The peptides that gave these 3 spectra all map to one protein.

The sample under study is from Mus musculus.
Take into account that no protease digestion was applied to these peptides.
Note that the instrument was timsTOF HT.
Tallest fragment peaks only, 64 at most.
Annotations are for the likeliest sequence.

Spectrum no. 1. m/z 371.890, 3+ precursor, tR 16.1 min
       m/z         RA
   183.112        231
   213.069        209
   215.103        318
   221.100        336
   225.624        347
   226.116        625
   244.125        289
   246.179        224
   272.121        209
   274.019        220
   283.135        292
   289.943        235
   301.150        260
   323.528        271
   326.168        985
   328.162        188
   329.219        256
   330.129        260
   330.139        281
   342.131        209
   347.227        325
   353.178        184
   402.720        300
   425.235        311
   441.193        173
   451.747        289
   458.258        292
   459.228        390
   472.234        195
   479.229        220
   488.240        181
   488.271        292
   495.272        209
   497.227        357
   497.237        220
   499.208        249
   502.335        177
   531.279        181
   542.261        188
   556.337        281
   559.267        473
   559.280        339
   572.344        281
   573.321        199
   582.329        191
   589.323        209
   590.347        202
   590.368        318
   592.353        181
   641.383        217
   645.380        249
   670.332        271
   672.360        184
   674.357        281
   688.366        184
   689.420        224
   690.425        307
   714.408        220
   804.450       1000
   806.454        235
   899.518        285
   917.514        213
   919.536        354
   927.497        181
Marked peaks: y2 at 246.179 | internal PID at 326.168 | y3-18 at 329.219 | internal DVD at 330.129 | y3 at 347.227 | y7(2+) at 402.720 | b4 at 425.235 | y5-18 at 572.344 | y5-17 at 573.321 | y5 at 590.347 | y6 at 689.420 | y7 at 804.450 | y8-18 at 899.518 | y8 at 917.514
Rank 1: VPIDVDKTKV
Reliability: 99%

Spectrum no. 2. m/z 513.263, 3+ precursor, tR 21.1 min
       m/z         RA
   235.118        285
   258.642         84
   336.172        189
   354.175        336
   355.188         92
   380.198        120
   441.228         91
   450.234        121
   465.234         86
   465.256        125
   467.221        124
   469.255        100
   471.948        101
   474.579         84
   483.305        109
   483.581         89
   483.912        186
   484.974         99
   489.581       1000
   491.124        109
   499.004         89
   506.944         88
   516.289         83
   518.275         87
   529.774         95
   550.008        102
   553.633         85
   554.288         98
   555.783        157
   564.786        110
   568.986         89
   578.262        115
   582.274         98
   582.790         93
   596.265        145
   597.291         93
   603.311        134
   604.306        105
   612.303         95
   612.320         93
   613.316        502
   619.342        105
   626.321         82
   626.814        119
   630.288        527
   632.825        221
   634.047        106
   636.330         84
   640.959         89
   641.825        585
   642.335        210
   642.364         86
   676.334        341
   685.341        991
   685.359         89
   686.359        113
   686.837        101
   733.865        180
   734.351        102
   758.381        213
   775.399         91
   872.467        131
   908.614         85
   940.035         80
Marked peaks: internal PH at 235.118 | y3 at 354.175 | internal PSGPAG at 467.221 | y14(3+) at 489.581 | y10-18(2+) at 555.783 | y10(2+) at 564.786 | y11-18(2+) at 604.306 | y11(2+) at 613.316 | y5 at 630.288 | y12(2+) at 641.825 | y13-18(2+) at 676.334 | y13(2+) at 685.341 | y14(2+) at 733.865 | y6 at 758.381
Rank 1: APSGPAGELKFEPHT
Reliability: 99%

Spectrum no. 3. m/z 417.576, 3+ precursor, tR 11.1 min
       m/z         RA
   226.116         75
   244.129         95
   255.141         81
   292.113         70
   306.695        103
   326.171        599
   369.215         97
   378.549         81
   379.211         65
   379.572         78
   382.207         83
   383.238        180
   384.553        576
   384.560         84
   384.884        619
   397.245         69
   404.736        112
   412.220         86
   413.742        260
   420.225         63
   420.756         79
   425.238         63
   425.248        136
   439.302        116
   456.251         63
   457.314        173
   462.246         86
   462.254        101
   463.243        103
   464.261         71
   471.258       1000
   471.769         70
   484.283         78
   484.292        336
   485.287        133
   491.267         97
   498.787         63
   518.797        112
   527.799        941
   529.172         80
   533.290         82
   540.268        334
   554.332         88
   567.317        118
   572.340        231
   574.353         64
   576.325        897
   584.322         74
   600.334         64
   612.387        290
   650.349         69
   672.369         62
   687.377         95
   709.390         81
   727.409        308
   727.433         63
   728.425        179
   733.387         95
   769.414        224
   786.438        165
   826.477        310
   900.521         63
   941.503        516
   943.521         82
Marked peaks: internal DK at 244.129 | y2 at 255.141 | y5(2+) at 306.695 | internal PID at 326.171 | y3 at 383.238 | y10(3+) at 384.553 | y10(3+) isotope at 384.884 | a4 at 397.245 | y7-18(2+) at 404.736 | y7(2+) at 413.742 | b4 at 425.238 | internal KTKV at 457.314 | y8-18(2+) at 462.254 | y8(2+) at 471.258 | y4 at 484.292 | b9(2+) at 498.787 | y9-18(2+) at 518.797 | y9(2+) at 527.799 | internal PIDVD at 540.268 | y10-18(2+) at 567.317 | y10(2+) at 576.325 | y5 at 612.387 | y6-18 at 709.390 | y6 at 727.409 | y7 at 826.477 | y8 at 941.503
Rank 1: VPIDVDKTKVH
Reliability: 99%

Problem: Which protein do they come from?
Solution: Nucleobindin-2 (Nucb2, P81117).

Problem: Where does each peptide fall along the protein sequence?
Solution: VPIDVDKTKV (25-34), VPIDVDKTKVH (25-35), APSGPAGELKFEPHT (406-420).

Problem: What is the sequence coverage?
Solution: They cover 6% of the protein, 26 of its 420 residues.